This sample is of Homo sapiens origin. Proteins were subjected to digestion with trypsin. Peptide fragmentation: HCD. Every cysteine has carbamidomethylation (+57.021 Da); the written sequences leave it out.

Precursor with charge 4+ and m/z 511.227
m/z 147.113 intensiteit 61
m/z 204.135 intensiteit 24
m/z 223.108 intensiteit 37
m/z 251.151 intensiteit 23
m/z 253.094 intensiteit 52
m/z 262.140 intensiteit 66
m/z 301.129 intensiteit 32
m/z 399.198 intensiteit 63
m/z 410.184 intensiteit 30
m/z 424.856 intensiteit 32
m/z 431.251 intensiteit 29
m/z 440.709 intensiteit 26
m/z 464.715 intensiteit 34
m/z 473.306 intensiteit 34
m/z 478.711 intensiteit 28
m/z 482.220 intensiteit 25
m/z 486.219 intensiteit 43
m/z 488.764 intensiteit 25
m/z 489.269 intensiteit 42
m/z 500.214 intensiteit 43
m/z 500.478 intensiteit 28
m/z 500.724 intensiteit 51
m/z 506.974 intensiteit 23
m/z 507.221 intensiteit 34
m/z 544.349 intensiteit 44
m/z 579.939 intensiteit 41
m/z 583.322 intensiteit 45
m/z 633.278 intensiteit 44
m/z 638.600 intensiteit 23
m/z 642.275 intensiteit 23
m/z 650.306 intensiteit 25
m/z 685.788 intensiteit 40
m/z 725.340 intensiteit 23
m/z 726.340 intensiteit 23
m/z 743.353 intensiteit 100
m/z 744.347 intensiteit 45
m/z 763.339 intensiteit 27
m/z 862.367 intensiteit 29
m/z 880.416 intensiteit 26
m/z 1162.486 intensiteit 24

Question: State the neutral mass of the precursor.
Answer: Taking the proton mass 1.00728 off the m/z and then multiplying by 4 gives 2040.879 Da.

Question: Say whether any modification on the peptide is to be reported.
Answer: Yes, it has carbamylation on the N-terminus.

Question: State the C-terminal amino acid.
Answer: K (lysine).

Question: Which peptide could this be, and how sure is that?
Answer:
* (carb)-TCHRTYHYHCALHDK	99%

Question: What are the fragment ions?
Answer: 147.113 [y1+], 262.140 [y2+], 399.198 [y3+], 583.322 [y5+], 743.353 [y6+], 880.416 [y7+], 440.709 [y7++], 482.220 [y11+++], 579.939 [y13+++], 633.278 [y14+++], 862.367 [b6+], 500.214 [b7++], 1162.486 [b8+], 725.340 [y6-H2O+], 506.974 [precursor-NH3++++], 251.151 [LH internal], 253.094 [HD internal], 301.129 [YH internal], 507.221 [precursor-NH3++++ 13C]

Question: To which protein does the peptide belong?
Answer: PHD finger protein 6 (PHF6, Q8IWS0), residues 98 to 112.